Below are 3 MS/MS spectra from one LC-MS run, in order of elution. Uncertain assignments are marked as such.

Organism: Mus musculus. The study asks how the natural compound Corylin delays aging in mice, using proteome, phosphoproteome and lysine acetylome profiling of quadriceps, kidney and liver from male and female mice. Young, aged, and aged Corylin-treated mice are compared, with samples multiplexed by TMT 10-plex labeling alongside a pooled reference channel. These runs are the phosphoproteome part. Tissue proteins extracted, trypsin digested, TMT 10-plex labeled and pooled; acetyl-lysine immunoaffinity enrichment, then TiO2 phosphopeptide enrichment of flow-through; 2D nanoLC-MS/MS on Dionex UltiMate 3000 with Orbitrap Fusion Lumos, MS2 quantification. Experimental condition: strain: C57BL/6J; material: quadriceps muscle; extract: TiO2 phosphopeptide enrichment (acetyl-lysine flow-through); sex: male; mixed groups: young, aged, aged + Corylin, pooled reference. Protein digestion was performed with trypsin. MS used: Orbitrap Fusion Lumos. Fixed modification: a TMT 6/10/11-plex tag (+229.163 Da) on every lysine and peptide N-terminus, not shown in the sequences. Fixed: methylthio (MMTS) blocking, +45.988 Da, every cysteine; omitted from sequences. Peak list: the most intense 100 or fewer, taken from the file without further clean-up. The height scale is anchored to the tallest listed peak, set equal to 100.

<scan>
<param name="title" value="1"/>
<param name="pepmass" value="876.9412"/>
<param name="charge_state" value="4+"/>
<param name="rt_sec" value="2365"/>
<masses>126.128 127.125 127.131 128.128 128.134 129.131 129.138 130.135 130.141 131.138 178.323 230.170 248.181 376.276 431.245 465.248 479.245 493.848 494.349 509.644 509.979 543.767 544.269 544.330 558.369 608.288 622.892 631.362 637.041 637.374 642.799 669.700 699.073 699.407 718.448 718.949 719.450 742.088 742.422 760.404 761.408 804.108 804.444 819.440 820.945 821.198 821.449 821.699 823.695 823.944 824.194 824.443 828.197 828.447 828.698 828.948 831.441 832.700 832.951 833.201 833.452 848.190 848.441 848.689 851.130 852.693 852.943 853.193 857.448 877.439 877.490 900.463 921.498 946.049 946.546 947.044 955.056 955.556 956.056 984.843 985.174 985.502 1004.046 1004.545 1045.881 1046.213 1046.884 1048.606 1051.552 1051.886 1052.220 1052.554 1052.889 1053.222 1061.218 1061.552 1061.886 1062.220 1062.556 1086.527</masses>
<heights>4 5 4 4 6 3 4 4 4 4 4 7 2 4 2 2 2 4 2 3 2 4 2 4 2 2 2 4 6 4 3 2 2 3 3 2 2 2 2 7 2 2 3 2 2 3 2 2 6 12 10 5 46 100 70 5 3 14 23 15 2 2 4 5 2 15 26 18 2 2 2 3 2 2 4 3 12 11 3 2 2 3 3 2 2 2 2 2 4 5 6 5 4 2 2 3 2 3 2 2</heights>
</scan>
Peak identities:
376.276 y1 +K
493.848 y4++ +KPR
558.369 y5++ +E
431.245 b3 +GGS
544.330 b4 +I
631.362 b5 +S
760.404 b6 +E
831.441 b7 +A
900.463 b8-H3PO4
1086.527 b10-H3PO4
230.170 tag ion
126.128 tag reporter
127.125 tag reporter
127.131 tag reporter
128.128 tag reporter
128.134 tag reporter
129.131 tag reporter
129.138 tag reporter
130.135 tag reporter
130.141 tag reporter
131.138 tag reporter
494.349 y4++ M+1
761.408 b6 M+1
Candidates, best first:
1. GGSISEAS(+79.97)GEESVPLGDRGS(+79.97)QEKPRK (good)
Protein: Junctional sarcoplasmic reticulum protein 1 (Jsrp1, Q3MI48)

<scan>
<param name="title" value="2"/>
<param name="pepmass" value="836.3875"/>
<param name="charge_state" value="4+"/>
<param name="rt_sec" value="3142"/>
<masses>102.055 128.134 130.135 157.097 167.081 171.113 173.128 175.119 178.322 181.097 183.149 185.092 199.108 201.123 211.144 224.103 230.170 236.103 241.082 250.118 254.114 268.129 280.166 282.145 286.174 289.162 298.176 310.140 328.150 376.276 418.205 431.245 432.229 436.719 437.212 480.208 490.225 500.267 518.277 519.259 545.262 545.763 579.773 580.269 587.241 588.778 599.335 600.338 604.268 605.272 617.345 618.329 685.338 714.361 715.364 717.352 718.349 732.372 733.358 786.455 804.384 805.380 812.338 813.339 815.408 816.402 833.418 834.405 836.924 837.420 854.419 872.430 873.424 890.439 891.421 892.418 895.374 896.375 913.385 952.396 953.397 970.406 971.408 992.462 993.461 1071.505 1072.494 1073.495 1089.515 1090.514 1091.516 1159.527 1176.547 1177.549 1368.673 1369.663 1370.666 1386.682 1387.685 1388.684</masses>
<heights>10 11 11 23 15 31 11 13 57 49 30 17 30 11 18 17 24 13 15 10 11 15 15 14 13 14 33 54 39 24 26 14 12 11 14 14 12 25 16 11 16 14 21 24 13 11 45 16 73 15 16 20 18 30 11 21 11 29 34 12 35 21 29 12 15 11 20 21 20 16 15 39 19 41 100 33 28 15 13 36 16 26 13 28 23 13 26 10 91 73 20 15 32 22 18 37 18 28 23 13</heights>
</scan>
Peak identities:
289.162 y2 +RN
418.205 y3 +E
604.268 y5 +GE
717.352 y6 +L
804.384 y7 +S
891.421 y8 +S
992.462 y9 +T
1089.515 y10 +P
545.262 y10++
1176.547 y11 +S
588.778 y11++
1386.682 y13 +PL
431.245 b2 +SN
518.277 b3 +S
617.345 b4 +V
732.372 b5 +D
833.418 b6 +T
890.439 b7 +G
587.241 y5-NH3
1071.505 y10-H2O
1072.494 y10-NH3
1159.527 y11-NH3
579.773 y11-H2O++
580.269 y11-NH3++
1368.673 y13-H2O
1369.663 y13-NH3
685.338 y13-NH3++
500.267 b3-H2O
599.335 b4-H2O
714.361 b5-H2O
815.408 b6-H2O
872.430 b7-H2O
157.097 internal-PS-CO
167.081 internal-PS-H2O
171.113 internal-LG
173.128 internal-SL-CO
181.097 internal-TP-H2O
183.149 internal-PL-CO
185.092 internal-PS
199.108 internal-TP
201.123 internal-SL
211.144 internal-PL
280.166 internal-PLS-H2O
298.176 internal-PLS
310.140 internal-PTE-H2O
328.150 internal-PTE
102.055 immonium E
230.170 tag ion
128.134 tag reporter
130.135 tag reporter
545.763 y10++ M+1
600.338 b4-H2O M+1
605.272 y5 M+1
715.364 b5-H2O M+1
718.349 y6 M+1
805.380 y7 M+1
892.418 y8 M+1
993.461 y9 M+1
1073.495 y10-NH3 M+1
1090.514 y10 M+1
1091.516 y10 M+2
1177.549 y11 M+1
1370.666 y13-NH3 M+1
1387.685 y13 M+1
1388.684 y13 M+2
Candidates, best first:
1. SNSVDTGPSS(+79.97)SLSTPTEPLSPTSSLGEERN (speculative)
2. SNSVDTGPSSSLST(+79.97)PTEPLSPTSSLGEERN (speculative)
3. SNSVDTGPSSS(+79.97)LSTPTEPLSPTSSLGEERN (speculative)
4. SNS(+79.97)VDTGPSSSLSTPTEPLSPTSSLGEERN (speculative)
Localization is not certain.

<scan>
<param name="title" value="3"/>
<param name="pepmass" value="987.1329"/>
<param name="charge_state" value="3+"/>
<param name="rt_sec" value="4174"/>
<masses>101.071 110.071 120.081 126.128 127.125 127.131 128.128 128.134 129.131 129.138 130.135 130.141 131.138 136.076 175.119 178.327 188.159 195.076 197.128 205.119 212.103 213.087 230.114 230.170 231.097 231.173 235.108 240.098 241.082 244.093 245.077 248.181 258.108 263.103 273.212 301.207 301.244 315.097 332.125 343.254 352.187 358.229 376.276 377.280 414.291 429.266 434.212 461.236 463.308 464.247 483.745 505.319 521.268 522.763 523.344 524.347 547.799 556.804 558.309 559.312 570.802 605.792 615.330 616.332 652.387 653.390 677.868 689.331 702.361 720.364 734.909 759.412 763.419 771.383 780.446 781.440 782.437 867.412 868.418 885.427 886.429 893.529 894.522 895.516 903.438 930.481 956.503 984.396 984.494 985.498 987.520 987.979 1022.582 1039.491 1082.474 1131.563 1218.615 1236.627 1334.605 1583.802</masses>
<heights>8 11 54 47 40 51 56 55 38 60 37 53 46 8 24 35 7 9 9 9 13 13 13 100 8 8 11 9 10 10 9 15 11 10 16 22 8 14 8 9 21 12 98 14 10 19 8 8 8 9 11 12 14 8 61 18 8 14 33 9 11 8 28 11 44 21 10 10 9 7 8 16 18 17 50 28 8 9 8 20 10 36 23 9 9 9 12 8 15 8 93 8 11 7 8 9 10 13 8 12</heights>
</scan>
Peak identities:
376.276 y1 +K
523.344 y2 +F
652.387 y3 +E
780.446 y4 +Q
893.529 y5 +I
301.207 b1 +A
358.229 b2 +G
429.266 b3 +A
558.309 b4 +E
615.330 b5 +G
702.361 b6 +S
1082.474 b9 +S(+79.97)NV
763.419 y4-NH3
771.383 b7-H3PO4
885.427 b8-H3PO4
984.494 b9-H3PO4
1131.563 b10-H3PO4
273.212 a1
212.103 internal-QT-H2O
230.114 internal-QT
235.108 internal-FS
240.098 internal-QE-H2O
244.093 internal-DQ
258.108 internal-QE
263.103 internal-FD
101.071 immonium Q
120.081 immonium F
230.170 tag ion
126.128 tag reporter
127.125 tag reporter
127.131 tag reporter
128.128 tag reporter
128.134 tag reporter
129.131 tag reporter
129.138 tag reporter
130.135 tag reporter
130.141 tag reporter
131.138 tag reporter
231.173 tag ion M+1
377.280 y1 M+1
524.347 y2 M+1
559.312 b4 M+1
616.332 b5 M+1
653.390 y3 M+1
886.429 b8-H3PO4 M+1
985.498 b9-H3PO4 M+1
Candidates, best first:
1. AGAEGSS(+79.97)NVFSMFDQTQIQEFK (good)
Protein: Myosin regulatory light chain 11 (Myl11, P97457)